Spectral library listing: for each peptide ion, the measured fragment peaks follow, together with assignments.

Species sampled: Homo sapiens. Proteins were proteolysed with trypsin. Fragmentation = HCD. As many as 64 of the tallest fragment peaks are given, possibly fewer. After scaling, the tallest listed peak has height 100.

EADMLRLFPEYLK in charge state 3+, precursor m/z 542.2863
101.071|3.6 102.055|17.1 [a(1)] 103.055|3.4 104.053|4.8 [Imm-M] 110.071|3.8 120.081|100.0 [Imm-F] 129.102|31.7 [y(1)-18] 130.050|3.0
130.065|3.1 130.086|21.7 [y(1)-17] 136.076|35.9 [Imm-Y] 147.113|33.3 [y(1)] 155.081|26.0 173.092|21.9 [a(2)] 183.076|15.0 [b(2)-18] 185.103|3.9
187.108|4.1 199.107|10.2 [internal PE-28] 201.088|2.9 [b(2)] 201.123|4.0 215.140|3.1 217.136|10.6 227.103|33.1 [internal PE] 235.107|20.7
249.162|3.2 250.056|2.8 253.166|6.4 256.227|2.9 258.146|5.3 260.196|13.7 [y(2)] 263.103|3.8 276.156|3.9
293.114|4.4 [internal EY] 298.105|9.4 [b(3)-18] 325.181|23.3 [y(5)^2+] 349.667|4.0 [b(6)-18^2+] 353.145|14.1 390.167|29.1 [internal PEY] 411.132|2.9 423.258|23.2 [y(3)]
475.249|3.6 502.351|3.7 503.253|3.5 [internal PEYL] 516.261|4.0 [internal DMLR] 533.309|6.3 [y(8)^2+] 534.297|4.0 [y(4)-18] 552.294|4.7 [y(4)] 589.855|23.9 [y(9)^2+]
613.331|3.8 643.351|3.1 649.356|67.0 [y(5)] 655.371|14.3 [y(10)^2+] 655.864|4.0 698.329|65.2 [b(6)-18] 706.379|5.0 712.879|16.0 [y(11)^2+]
713.393|20.0 783.412|15.2 811.413|36.8 [b(7)-18] 919.498|4.1 930.479|4.3 971.535|5.6 1002.507|6.3 1166.553|4.0
Estimated probability: 0.99

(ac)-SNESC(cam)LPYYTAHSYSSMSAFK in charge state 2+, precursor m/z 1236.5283
112.039|7.2 120.081|7.1 [Imm-F] 129.102|10.1 [y(1)-18] 130.086|7.7 [y(1)-17] 138.055|7.8 147.113|10.9 [y(1)] 168.066|3.5 204.087|5.8
226.082|25.8 [b(2)-18] 233.129|5.6 [internal PY-28] 244.093|33.7 [b(2)] 248.070|4.8 [internal SC(cam)] 261.123|6.5 [internal PY] 294.181|16.4 [y(2)] 313.114|6.2 [internal NES-18] 331.125|3.8 [internal NES]
338.098|5.8 345.140|8.6 [a(3)] 355.124|11.5 [b(3)-18] 365.218|8.2 [y(3)] 373.135|100.0 [b(3)] 424.144|3.3 424.187|3.3 [internal PYY] 425.132|4.3
442.157|28.8 [b(4)-18] 443.154|5.2 452.251|10.1 [y(4)] 459.184|13.3 460.168|32.1 [b(4)] 477.192|6.4 493.163|4.7 494.154|4.8
507.224|3.6 511.178|46.0 525.234|3.4 [internal PYYT] 529.188|10.0 529.272|3.4 583.290|3.7 [y(5)] 585.164|3.9 602.187|22.4 [b(5)-18]
620.197|5.5 [b(5)] 624.264|3.3 642.273|16.6 670.321|4.9 [y(6)] 733.285|6.2 [b(6)] 740.323|3.8 757.354|9.0 [y(7)] 861.390|4.9 [y(15)-18^2+]
870.390|26.3 [y(15)^2+] 920.424|9.1 [y(8)] 926.930|4.8 [y(16)^2+] 1007.451|21.3 [y(9)] 1050.958|3.5 1115.436|6.8 1116.422|4.4 1143.624|3.4
1144.502|17.4 [y(10)] 1146.487|3.6 1215.545|11.3 [y(11)] 1316.600|16.7 [y(12)] 1479.652|7.9 [y(13)] 1594.637|3.3 1739.778|28.5 [y(15)] 1740.774|33.5 [y(15) isotope]
Estimated probability: 0.99